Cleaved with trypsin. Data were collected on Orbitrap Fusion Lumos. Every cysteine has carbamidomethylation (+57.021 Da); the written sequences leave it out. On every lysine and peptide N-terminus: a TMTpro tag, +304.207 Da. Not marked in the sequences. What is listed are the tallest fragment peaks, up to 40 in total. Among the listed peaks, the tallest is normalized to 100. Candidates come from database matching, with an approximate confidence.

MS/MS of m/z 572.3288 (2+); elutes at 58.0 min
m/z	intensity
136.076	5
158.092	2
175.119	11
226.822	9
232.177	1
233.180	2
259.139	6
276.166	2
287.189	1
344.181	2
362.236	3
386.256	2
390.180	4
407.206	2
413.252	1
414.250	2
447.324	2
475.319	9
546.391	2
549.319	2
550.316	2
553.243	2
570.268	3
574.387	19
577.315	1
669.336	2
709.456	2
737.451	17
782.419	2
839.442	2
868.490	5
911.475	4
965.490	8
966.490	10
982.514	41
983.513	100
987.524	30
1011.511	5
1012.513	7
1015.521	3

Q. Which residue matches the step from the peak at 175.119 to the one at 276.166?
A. Gap of 101.047 observed, consistent with residue mass 101.048 for threonine (T).

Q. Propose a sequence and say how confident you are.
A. GLVYMTR
Estimated confidence: confident

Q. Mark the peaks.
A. 136.076 imm. Y, 158.092 y1-NH3, 175.119 y1, 259.139 y2-NH3, 276.166 y2, 362.236 b1, 390.180 y3-NH3, 407.206 y3, 447.324 a2, 475.319 b2, 546.391 a3, 553.243 y4-NH3, 570.268 y4, 574.387 b3, 669.336 y5, 709.456 a4, 737.451 b4, 782.419 y6, 868.490 b5

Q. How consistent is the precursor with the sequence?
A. The theoretical value, m/z 572.3294, yields a relative error of -1.1 ppm.

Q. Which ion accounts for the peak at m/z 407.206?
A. m/z 407.206 is due to y3, that is, the last 3 residues (MTR), charge 1+.

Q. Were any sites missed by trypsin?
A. It has none.

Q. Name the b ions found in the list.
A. b1, b2, b3, b4 and b5.